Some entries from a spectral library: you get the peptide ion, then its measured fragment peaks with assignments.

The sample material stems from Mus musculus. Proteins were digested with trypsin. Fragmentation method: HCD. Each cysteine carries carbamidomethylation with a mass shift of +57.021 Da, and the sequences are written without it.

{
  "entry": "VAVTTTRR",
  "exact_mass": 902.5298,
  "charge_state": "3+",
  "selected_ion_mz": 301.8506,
  "Mz": [102.038, 102.092, 110.072, 112.087, 123.117, 128.107, 128.560, 129.103, 143.118, 157.109, 158.093, 166.114, 171.113, 173.129, 175.119, 177.086, 184.170, 185.104, 187.054, 191.084, 201.124, 209.879, 209.884, 210.088, 213.615, 226.620, 227.139, 238.119, 267.162, 272.161, 284.107, 284.161, 295.672, 303.976, 308.680, 317.685, 345.207, 358.215, 367.220, 369.199, 380.725, 393.734, 400.479, 400.493, 402.738, 407.731, 409.194, 415.242, 426.221, 432.269, 460.252, 478.263, 516.290, 525.290, 533.317, 574.332, 577.332, 590.336, 592.339, 616.354, 617.338, 630.357, 634.364, 648.369],
  "h": [136, 529, 38, 53, 119, 19, 87, 28, 582, 14, 10, 11, 239, 41, 318, 369, 12, 34, 13, 62, 14, 33, 296, 13, 19, 13, 11, 37, 35, 11, 178, 13, 13, 88, 31, 184, 31, 19, 487, 37, 29, 40, 13, 13, 1000, 11, 41, 11, 345, 15, 32, 39, 55, 19, 37, 32, 17, 14, 11, 12, 202, 57, 120, 54],
  "assignment": ["", "", "", "imm(R-NH3)", "", "", "", "", "a2", "y1-H2O", "y1-NH3", "y2++", "b2", "int VT-CO", "y1", "", "", "", "", "", "int VT", "", "", "", "", "", "", "", "y4++", "int AVT", "", "", "", "", "y5-H2O++", "y5++", "", "y6-H2O++", "y6++", "", "", "y7-H2O++", "", "", "y7++", "", "", "y3-NH3", "", "y3", "int TTTR", "", "y4-NH3", "", "y4", "", "", "", "", "y5-H2O", "y5-NH3", "", "y5", ""]
}
Conf.: very strong, 99%

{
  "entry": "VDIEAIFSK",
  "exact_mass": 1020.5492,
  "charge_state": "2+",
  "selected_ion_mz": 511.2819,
  "Mz": [102.056, 110.072, 120.081, 129.103, 130.087, 136.062, 136.076, 143.118, 147.044, 147.113, 152.057, 157.134, 169.097, 171.113, 173.129, 175.119, 177.103, 185.129, 187.108, 201.087, 201.124, 215.103, 215.139, 216.134, 229.119, 233.165, 234.145, 235.108, 243.134, 261.160, 282.181, 296.160, 300.156, 303.975, 314.171, 328.186, 332.197, 358.161, 363.203, 381.213, 382.639, 383.193, 399.260, 427.256, 429.198, 461.240, 494.297, 500.356, 530.262, 542.282, 548.272, 565.335, 571.394, 597.373, 668.409, 676.367, 685.436, 689.350, 694.378, 711.416, 807.462, 839.473, 904.476, 922.489],
  "h": [91, 73, 440, 249, 129, 157, 93, 177, 48, 239, 45, 63, 490, 105, 93, 164, 42, 66, 797, 120, 278, 885, 187, 83, 126, 50, 460, 49, 232, 47, 109, 41, 41, 112, 360, 74, 40, 131, 77, 911, 85, 46, 84, 81, 415, 84, 259, 47, 50, 153, 44, 972, 112, 158, 42, 190, 40, 45, 1000, 92, 852, 39, 52, 828],
  "assignment": ["imm(E)", "", "imm(F)", "y1-H2O", "y1-NH3", "", "", "", "", "y1", "", "int AI-CO", "", "", "", "", "", "int AI", "a2", "int EA", "int DI-CO", "b2", "int IE-CO", "y2-H2O", "int DI", "int IF-CO", "y2", "int FS", "int IE", "int IF", "", "int IEA-H2O", "", "", "int IEA", "b3", "int AIF", "int DIE", "y3-H2O", "y3", "", "", "", "int IEAI", "int DIEA", "int EAIF", "y4", "", "", "", "", "y5", "", "", "", "y6-H2O", "", "", "y6", "", "y7", "", "y8-H2O", "y8"]
}
Conf.: very strong, 99%

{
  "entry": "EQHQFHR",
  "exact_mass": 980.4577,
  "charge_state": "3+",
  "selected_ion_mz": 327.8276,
  "Mz": [101.071, 102.056, 110.072, 112.051, 112.087, 120.081, 127.112, 129.066, 129.102, 134.081, 136.062, 147.077, 155.093, 156.593, 158.093, 174.992, 175.119, 195.077, 210.584, 210.589, 210.594, 210.601, 210.607, 211.522, 211.529, 211.538, 212.103, 221.104, 223.072, 230.127, 231.113, 240.098, 242.126, 249.098, 266.125, 279.136, 285.151, 285.643, 295.622, 303.976, 304.467, 309.853, 310.472, 312.178, 316.147, 321.823, 332.136, 345.167, 360.131, 362.685, 368.171, 372.665, 377.157, 381.177, 394.184, 395.667, 404.181, 409.688, 417.708, 418.201, 459.246, 460.195, 570.279, 587.305],
  "h": [63, 134, 1000, 107, 99, 368, 27, 239, 114, 36, 99, 25, 65, 124, 38, 96, 594, 64, 102, 204, 165, 76, 30, 24, 88, 206, 53, 71, 27, 29, 25, 32, 103, 155, 71, 130, 93, 311, 33, 130, 27, 102, 85, 322, 340, 209, 37, 107, 65, 279, 29, 34, 159, 35, 23, 59, 64, 34, 35, 140, 154, 29, 107, 275],
  "assignment": ["imm(Q)", "a1", "imm(H)", "", "imm(R-NH3)", "imm(F)", "", "", "", "", "", "", "", "y2++", "y1-NH3", "", "y1", "", "", "", "", "", "", "", "", "", "", "", "", "y3++", "", "b2-H2O", "y5+++", "", "int QH", "", "", "y4-NH3++", "", "", "", "", "", "y2", "", "prec-H2O+++", "", "", "", "y5++", "", "", "b3-H2O", "", "int QHQ", "b6-NH3++", "b6++", "", "", "y6-NH3++", "y3", "", "y4-NH3", "y4"]
}
Conf.: very strong, 98%